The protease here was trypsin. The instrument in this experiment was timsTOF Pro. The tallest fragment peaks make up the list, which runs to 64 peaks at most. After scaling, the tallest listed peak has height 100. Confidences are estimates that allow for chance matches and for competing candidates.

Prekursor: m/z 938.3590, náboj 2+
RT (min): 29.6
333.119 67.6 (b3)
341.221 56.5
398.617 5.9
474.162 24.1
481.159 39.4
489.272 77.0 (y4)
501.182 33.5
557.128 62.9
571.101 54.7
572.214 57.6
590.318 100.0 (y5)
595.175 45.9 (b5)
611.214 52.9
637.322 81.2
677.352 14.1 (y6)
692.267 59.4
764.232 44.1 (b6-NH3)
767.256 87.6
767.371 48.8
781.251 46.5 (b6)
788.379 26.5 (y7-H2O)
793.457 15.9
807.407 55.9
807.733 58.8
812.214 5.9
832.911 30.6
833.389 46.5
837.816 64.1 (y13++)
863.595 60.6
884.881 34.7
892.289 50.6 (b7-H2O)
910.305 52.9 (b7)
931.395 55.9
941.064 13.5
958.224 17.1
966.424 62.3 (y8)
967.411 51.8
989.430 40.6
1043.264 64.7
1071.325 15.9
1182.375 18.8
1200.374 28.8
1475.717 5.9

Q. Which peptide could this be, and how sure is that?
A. SNMM[Oxidation]DWEC[Carbamidomethyl]ESTNISR (95%)